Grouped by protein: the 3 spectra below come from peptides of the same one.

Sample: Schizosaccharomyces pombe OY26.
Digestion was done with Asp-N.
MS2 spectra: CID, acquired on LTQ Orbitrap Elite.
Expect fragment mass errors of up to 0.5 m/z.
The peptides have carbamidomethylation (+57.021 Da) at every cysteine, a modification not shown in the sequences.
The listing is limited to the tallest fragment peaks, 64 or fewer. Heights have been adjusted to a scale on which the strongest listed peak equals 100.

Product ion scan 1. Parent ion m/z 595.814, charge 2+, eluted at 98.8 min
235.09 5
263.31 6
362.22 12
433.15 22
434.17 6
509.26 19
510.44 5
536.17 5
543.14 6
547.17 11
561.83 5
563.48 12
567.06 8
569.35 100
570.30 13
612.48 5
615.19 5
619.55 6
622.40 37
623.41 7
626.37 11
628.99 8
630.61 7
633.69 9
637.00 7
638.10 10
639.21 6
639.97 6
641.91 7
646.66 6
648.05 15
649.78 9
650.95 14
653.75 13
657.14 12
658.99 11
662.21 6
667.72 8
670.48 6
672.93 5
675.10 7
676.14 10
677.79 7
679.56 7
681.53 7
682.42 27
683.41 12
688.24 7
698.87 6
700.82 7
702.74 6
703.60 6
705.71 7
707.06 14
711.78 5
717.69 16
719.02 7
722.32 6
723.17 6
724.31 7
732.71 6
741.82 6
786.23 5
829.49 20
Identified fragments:
| m/z | ion |
|---|---|
| 569.35 | y5 |
| 682.42 | y6 +I |
| 829.49 | y7 +F |
| 362.22 | b3 +DFV |
| 509.26 | b4 +F |
| 622.40 | b5 +I |
| 235.09 | a2 |
| 510.44 | b4 isotope |
| 570.30 | y5 isotope |
| 623.41 | b5 isotope |
| 683.41 | y6 isotope |
Top hit: DFVFIPERPA (0.99)

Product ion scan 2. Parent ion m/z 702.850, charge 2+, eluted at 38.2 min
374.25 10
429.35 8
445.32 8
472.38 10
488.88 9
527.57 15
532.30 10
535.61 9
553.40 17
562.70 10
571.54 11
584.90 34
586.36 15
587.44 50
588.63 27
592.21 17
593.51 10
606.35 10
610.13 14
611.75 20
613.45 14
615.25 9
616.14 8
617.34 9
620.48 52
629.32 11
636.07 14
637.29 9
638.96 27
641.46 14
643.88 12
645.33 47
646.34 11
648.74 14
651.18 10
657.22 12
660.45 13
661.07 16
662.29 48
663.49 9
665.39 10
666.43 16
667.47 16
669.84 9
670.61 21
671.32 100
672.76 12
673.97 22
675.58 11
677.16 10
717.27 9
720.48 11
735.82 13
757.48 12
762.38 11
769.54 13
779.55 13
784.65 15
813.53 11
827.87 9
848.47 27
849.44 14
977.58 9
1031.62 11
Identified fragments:
| m/z | ion |
|---|---|
| 374.25 | y3 +HAM[+15.9949] |
| 445.32 | y4 +A |
| 592.21 | y5 +F |
| 720.48 | y6 +Q |
| 848.47 | y7 +K |
| 645.33 | y11 2+ |
| 429.35 | b4 |
| 813.53 | b7 +KKQ |
| 1031.62 | b9 +FA |
| 584.90 | b10 2+ +H |
| 620.48 | b11 2+ +A |
| 667.47 | b6-H2O |
| 849.44 | y7 isotope |
Top hit: DAIEKKQFAHAM[+15.9949] (0.99)

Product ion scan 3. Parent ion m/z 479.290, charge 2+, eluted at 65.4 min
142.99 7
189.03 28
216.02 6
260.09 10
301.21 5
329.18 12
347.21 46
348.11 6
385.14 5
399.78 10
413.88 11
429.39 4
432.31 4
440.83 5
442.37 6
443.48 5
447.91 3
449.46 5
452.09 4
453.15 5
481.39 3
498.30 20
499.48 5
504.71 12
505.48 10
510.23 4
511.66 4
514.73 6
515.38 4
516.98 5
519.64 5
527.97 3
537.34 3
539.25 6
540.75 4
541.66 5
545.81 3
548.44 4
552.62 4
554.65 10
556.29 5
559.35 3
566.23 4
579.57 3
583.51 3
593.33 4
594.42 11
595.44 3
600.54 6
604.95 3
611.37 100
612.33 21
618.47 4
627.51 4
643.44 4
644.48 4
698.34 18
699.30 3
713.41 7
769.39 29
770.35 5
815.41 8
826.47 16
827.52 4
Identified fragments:
| m/z | ion |
|---|---|
| 189.03 | y2 +GI |
| 260.09 | y3 +A |
| 347.21 | y4 +S |
| 815.41 | y8 |
| 142.99 | b2 +AA |
| 385.14 | b4 +KN |
| 498.30 | b5 +L |
| 611.37 | b6 +I |
| 698.34 | b7 +S |
| 769.39 | b8 +A |
| 826.47 | b9 +G |
| 413.88 | b9 2+ |
| 329.18 | y4-H2O |
| 593.33 | b6-H2O |
| 499.48 | b5 isotope |
| 612.33 | b6 isotope |
| 699.30 | b7 isotope |
| 770.35 | b8 isotope |
| 827.52 | b9 isotope |
Top hit: AAKNLISAGI (0.99)

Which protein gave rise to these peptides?
ATP-dependent 6-phosphofructokinase (pfk1, O42938).

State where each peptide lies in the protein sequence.
AAKNLISAGI (280-289), DFVFIPERPA (405-414), DAIEKKQFAHAM (540-551).

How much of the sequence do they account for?
32 of 942 residues, which is 3%.